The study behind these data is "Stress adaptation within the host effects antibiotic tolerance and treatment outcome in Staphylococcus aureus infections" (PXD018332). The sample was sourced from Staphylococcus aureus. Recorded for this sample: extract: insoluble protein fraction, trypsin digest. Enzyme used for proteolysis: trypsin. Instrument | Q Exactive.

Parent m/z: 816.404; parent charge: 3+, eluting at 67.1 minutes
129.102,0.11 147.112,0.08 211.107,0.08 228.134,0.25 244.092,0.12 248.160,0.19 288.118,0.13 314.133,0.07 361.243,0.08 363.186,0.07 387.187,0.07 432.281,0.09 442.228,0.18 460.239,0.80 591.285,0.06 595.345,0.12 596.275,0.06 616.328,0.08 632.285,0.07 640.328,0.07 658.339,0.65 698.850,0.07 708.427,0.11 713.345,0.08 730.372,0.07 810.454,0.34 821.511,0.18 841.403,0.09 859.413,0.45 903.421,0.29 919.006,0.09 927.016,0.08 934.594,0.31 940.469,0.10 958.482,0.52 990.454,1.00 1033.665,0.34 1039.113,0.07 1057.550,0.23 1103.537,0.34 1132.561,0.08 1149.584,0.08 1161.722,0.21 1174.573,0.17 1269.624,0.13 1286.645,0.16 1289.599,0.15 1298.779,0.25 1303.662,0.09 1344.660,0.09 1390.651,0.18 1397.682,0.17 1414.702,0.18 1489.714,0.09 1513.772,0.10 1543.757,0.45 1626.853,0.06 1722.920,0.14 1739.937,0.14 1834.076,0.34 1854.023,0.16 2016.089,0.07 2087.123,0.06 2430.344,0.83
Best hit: VQSSTLNEVVTDAISMNPTPTDK (confidence 99%)
PTMs: none; Molecular formula: C102H171N27O40S; Calculated mass: 2446.1897 Da; Matched intensity: 52%; Cleavages seen: 15 of 22; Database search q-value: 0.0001; Measured neutral mass: 2446.190 Da; Order not shown by the fragments: V1-Q2, S3-L6, M16-N17, P18-T19, T21-D22
Peak annotations:
y9+: 990.454
y4+: 460.239
y6+: 658.339
b9+: 958.482
b8+: 859.413
y10+: 1103.537
y8+: 903.421
b2+: 228.134
b10+: 1057.550
y13+: 1390.651
y4-H2O+: 442.228
y11+: 1174.573
y12+: 1289.599
TDA internal: 288.118
y1-H2O+: 129.102
b9-H2O+: 940.469
b13+: 1344.660
y14+: 1489.714
b8-H2O+: 841.403
b7-NH3+: 713.345
b6+: 616.328
b2-NH3+: 211.107
y1+: 147.112
VTDA internal: 387.187
PTD internal: 314.133
y3+: 363.186
b7+: 730.372
y6-H2O+: 640.328
Another precursor seems to contribute: QDQNKPLPVEHQVLIIYALTK, charge 3, m/z 816.46; its peaks: b2+ 244.092, y2+ 248.160, y3+ 361.243, y4+ 432.281, y5+ 595.345, y6+ 708.427, y7+ 821.511, y8+ 934.594, y9+ 1033.665, b10+ 1149.584, y10+ 1161.722, b11+ 1286.645, y11+ 1298.779, b12+ 1414.702, b13+ 1513.772, b14+ 1626.853, b15+ 1739.937, y16+ 1834.076, b17+ 2016.089, b18+ 2087.123